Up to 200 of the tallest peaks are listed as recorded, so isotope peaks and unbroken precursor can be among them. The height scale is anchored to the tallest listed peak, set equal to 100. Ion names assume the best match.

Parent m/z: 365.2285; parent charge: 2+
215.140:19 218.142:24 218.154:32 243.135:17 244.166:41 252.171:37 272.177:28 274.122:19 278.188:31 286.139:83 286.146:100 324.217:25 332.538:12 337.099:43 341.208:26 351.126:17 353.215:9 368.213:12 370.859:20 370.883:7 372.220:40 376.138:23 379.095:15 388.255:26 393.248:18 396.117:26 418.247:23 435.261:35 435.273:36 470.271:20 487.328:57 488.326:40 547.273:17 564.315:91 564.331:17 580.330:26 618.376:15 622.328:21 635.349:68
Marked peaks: 218.154 = y2 +AK; 388.255 = y4 +GL; 487.328 = y5 +V; 244.166 = y5++; 243.135 = b2 +LE; 215.140 = a2
Call: LEVGLAK
Confidence: 85%
Competing matches: something unlisted, probability 15%
Modified residues: none
Monoisotopic mass: 728.4432 Da
Mass error: -1.1 ppm
Backbone bonds with an ion: 3 of 6
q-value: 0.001
Protein: SsrA-binding protein (smpB, B8H482)
Position in protein: 116-122
Order not fixed by the main ion series: L1-E2, G4-L5, A6-K7

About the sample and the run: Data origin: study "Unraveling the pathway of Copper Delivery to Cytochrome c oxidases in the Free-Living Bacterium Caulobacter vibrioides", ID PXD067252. Sample source (organism): Caulobacter vibrioides NA1000. Conditions of this sample: strain: NA1000; material: whole cells. Protein digestion was performed with trypsin. The experiment used timsTOF Pro as its mass spectrometer.